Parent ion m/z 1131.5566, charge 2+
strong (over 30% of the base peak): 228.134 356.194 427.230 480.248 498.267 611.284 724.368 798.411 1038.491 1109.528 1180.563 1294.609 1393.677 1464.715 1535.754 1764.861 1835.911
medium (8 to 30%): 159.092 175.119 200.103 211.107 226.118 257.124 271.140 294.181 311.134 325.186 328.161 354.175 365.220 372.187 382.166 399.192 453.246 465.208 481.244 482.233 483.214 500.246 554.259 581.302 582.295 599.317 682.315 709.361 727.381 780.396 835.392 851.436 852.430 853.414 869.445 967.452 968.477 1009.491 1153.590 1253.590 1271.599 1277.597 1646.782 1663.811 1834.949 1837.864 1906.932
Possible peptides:
#1 VQQAATQAAVNAAANELMDAFK (highly likely, 90%)
Modifications: none
Monoisotopic mass: 2261.1110 Da
Precursor error: -5.5 ppm
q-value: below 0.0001
Measured neutral mass: 2261.099 Da
Order not shown by the fragments: V1-Q2, F21-K22
Peaks accounted for: {"1294.609": "y12", "1464.715": "y14", "1535.754": "y15", "1393.677": "y13", "228.134": "b2", "1109.528": "y10", "1038.491": "y9", "1764.861": "y17", "1180.563": "y11", "356.194": "b3", "611.284": "y5", "480.248": "y4", "498.267": "b5", "1835.911": "y18", "427.230": "b4", "724.368": "y6", "798.411": "b8", "967.452": "y8", "1663.811": "y16", "869.445": "b9", "200.103": "int. QA", "1646.782": "y16-NH3", "853.414": "y7", "372.187": "int. QAAT", "257.124": "int. QQ", "581.302": "b6-H2O", "709.361": "b7-H2O", "727.381": "b7", "780.396": "b8-H2O", "599.317": "b6", "365.220": "y3", "481.244": "b5-NH3", "271.140": "int. QAA", "328.161": "int. QQA", "294.181": "y2", "1906.932": "y19", "1277.597": "y12-NH3", "852.430": "b9-NH3", "211.107": "b2-NH3", "835.392": "y7-H2O", "582.295": "b6-NH3", "851.436": "b9-H2O", "1009.491": "y20-NH3++", "1153.590": "b12"}

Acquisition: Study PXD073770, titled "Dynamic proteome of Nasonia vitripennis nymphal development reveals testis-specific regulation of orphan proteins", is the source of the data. The sample is from Nasonia vitripennis. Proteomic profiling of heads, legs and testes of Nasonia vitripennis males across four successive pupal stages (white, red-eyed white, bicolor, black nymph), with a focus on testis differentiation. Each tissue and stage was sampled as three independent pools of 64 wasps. Proteins were subjected to digestion with trypsin. Analysis was carried out on Q Exactive HF.